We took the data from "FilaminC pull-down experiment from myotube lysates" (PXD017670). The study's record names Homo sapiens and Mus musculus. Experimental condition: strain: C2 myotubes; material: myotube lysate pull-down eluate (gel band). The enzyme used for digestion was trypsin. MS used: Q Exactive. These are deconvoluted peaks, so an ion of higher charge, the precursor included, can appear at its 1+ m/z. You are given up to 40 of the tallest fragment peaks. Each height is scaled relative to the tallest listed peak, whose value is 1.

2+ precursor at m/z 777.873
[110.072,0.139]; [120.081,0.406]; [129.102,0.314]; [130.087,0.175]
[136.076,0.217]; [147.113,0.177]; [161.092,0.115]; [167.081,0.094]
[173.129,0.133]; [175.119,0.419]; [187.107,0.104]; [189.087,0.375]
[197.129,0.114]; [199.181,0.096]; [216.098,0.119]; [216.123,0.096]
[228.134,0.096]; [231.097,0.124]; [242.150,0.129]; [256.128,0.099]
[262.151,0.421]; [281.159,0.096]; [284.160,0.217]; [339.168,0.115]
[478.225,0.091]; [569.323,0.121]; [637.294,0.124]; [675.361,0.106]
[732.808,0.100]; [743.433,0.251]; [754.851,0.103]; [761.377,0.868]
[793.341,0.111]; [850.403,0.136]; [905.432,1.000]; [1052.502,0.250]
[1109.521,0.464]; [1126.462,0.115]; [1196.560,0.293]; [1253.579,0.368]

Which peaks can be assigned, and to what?
175.119 (y1 +R), 262.151 (y2 +S), 478.225 (y4 +TD), 761.377 (y7 +PSV), 905.432 (y9 +GS), 1052.502 (y10 +F), 1109.521 (y11 +G), 1196.560 (y12 +S), 1253.579 (y13 +G), 189.087 (b2 +TS), 284.160 (b3-18), 161.092 (a2), 187.107 (int. SV), 120.081 (immonium F)

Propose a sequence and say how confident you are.
TSLGSGFGSPSVTDSR (0.99)

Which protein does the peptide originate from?
Plakophilin-4 (Pkp4, Q68FH0, Mus musculus), residues 238 to 253.